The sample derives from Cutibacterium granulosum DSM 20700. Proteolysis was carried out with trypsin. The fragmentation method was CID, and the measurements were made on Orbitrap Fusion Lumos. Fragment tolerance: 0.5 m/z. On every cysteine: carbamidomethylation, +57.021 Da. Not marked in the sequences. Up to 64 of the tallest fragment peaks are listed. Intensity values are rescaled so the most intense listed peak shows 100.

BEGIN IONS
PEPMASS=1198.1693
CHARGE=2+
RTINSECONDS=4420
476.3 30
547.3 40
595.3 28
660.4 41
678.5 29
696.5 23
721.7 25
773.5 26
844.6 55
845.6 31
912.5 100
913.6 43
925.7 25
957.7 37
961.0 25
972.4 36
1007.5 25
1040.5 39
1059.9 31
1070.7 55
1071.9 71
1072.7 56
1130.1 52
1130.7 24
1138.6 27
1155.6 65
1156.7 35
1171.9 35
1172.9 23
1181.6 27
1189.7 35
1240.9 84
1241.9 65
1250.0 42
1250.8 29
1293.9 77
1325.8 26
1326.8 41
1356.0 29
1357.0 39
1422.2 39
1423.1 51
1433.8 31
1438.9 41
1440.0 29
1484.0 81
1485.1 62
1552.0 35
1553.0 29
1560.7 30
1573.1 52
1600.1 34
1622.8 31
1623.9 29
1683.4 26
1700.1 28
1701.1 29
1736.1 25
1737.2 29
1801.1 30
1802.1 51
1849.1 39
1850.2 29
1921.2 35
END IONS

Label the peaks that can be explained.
{"y4": 476.3, "y5": 547.3, "b5": 595.3, "y6": 660.4, "b6-H2O": 678.5, "b6": 696.5, "y7": 773.5, "y8": 844.6, "y8 iso1": 845.6, "b8": 912.5, "b8 iso1": 913.6, "y9": 957.7, "b9": 1040.5, "y10": 1070.7, "y21^2+": 1130.1, "b10-NH3": 1138.6, "b10": 1155.6, "b10 iso1": 1156.7, "y12": 1240.9, "y12 iso1": 1241.9, "b12": 1325.8, "y13": 1356.0, "b13": 1438.9, "b13 iso1": 1440.0, "y14": 1484.0, "y14 iso1": 1485.1, "b14": 1552.0, "b14 iso1": 1553.0, "b15": 1622.8, "b15 iso1": 1623.9, "y16": 1700.1, "y16 iso1": 1701.1, "b16": 1736.1, "b16 iso1": 1737.2, "y17": 1801.1, "b17": 1849.1, "b17 iso1": 1850.2}

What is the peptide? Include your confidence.
HGLTWTTDKDGILLALLASEIK
ID confidence: 0.99

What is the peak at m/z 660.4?
You are looking at y6 at m/z 660.4, which corresponds to the last 6 residues (LASEIK), charge 1+.